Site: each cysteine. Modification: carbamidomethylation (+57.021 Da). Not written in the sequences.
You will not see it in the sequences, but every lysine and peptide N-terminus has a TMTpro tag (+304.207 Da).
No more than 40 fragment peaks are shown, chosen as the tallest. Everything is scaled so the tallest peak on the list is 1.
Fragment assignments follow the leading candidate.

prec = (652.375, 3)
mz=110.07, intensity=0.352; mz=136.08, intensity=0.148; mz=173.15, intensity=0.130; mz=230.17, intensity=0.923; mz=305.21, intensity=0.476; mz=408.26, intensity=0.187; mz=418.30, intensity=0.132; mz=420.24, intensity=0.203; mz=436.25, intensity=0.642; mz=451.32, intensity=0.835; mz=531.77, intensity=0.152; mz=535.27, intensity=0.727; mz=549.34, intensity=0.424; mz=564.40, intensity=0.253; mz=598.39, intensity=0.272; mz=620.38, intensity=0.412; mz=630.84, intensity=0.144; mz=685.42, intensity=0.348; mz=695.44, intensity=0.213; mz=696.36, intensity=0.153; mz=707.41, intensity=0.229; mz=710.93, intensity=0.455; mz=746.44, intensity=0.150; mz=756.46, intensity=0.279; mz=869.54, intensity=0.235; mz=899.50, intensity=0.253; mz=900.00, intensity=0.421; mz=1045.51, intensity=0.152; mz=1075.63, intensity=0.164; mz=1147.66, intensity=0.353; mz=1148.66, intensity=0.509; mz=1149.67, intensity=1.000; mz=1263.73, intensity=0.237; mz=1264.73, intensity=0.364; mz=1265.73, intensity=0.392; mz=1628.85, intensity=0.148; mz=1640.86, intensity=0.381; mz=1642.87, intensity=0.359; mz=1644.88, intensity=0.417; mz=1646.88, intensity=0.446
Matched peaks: 451.32: y1 +K, 564.40: y2 +L, 695.44: y3 +M, 710.93: y9^2+, 420.24: b1 +D, 535.27: b2 +D, 531.77: b6^2+, 630.84: b8^2+ +VV, 696.36: b9^2+ +M, 1045.51: b6-NH3, 305.21: cleaved tag
Peptide: DDLREEVVMLK
Assignment confidence: 99%
Chemical formula: C73[13C]14H149N17[15N]4O26S
Bond coverage: 6 of 10
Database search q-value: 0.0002
Source protein: Isoform 4 of Leucine-rich repeat flightless-interacting protein 1 (LRRFIP1, Q32MZ4-4)
Residues: 425-435
Taxon: Homo sapiens
Precursor neutral mass: 1954.103 Da
Residues the ladder does not order: L3-E6

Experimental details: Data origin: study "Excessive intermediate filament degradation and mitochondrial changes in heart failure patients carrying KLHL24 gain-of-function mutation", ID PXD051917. The sample was obtained from Homo sapiens. Peptides were produced with trypsin as the protease. Run on Orbitrap Exploris 480, fragmented with HCD.